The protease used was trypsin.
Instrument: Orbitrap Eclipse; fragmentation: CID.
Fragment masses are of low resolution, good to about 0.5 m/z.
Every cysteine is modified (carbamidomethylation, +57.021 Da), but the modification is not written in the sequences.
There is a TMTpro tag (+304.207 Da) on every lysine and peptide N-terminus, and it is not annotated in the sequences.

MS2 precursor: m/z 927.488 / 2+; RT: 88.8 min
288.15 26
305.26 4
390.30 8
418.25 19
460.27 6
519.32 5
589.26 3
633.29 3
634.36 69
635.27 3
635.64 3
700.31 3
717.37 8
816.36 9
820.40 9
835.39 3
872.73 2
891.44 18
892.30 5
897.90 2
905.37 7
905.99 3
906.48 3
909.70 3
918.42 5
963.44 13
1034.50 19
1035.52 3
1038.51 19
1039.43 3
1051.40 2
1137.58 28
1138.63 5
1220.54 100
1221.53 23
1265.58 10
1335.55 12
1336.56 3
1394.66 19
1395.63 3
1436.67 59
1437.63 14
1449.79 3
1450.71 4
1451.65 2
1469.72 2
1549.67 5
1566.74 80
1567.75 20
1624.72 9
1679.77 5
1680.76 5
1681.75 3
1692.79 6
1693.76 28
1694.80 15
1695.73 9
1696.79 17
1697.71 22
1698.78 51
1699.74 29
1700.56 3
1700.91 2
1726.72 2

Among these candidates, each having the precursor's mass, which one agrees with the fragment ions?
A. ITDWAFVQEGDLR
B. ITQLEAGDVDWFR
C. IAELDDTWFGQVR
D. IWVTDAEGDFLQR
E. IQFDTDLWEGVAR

Best fit: A

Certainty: secure
Assigned peaks: y2 at 288.15, a1 at 390.30, b1 at 418.25, y4 at 460.27, b2 at 519.32, y5 at 589.26, b3 at 634.36, b3 isotope at 635.27, y6-NH3 at 700.31, y6 at 717.37, y7 at 816.36, b4 at 820.40, b5 at 891.44, b5 isotope at 892.30, precursor-H2O^2 at 918.42, y8 at 963.44, y9 at 1034.50, y9 isotope at 1035.52, b6 at 1038.51, b6 isotope at 1039.43, b7 at 1137.58, b7 isotope at 1138.63, y10 at 1220.54, y10 isotope at 1221.53, b8 at 1265.58, y11 at 1335.55, y11 isotope at 1336.56, b9 at 1394.66, b9 isotope at 1395.63, y12 at 1436.67, y12 isotope at 1437.63, b10 at 1451.65, b11-NH3 at 1549.67, b11 at 1566.74, b11 isotope at 1567.75, b12 at 1679.77, b12 isotope at 1680.76